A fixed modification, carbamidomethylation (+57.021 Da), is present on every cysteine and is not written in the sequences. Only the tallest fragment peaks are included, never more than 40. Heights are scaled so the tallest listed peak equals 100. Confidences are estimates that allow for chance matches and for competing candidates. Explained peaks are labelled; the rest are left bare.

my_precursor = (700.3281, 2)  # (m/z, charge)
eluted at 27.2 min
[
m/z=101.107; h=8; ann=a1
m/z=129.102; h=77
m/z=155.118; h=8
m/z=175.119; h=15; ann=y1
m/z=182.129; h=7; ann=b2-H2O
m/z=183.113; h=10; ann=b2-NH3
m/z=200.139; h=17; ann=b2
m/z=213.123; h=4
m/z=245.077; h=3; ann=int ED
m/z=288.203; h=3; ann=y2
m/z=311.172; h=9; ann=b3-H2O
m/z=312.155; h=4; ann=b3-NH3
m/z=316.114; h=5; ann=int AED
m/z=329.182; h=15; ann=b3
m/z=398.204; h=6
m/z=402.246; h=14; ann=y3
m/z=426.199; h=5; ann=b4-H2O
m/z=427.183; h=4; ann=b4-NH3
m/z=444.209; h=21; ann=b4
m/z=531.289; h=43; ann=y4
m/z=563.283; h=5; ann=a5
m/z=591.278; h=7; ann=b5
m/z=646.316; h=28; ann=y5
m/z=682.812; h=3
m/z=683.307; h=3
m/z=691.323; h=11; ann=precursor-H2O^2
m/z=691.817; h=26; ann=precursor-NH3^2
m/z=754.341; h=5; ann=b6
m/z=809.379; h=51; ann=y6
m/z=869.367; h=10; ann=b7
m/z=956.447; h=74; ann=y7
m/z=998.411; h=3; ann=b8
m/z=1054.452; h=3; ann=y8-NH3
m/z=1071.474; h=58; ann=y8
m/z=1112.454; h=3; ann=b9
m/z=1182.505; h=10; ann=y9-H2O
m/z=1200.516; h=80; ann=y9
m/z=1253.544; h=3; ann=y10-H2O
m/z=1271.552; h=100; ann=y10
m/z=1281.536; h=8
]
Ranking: {"KAEDFYDENLR": "99%"}
Molecular formula: C61H90N16O22; Theoretical neutral mass: 1398.6416 Da; Mass error: +0.1 ppm; Intensity explained: 86%; Neutral mass: 1398.642 Da

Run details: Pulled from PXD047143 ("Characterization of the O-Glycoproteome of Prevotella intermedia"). The sample material stems from Prevotella intermedia ATCC 25611 = DSM 20706. Recorded for this sample: strain: ATCC 25611. The sample was digested using trypsin. MS/MS acquired on Orbitrap Fusion Lumos.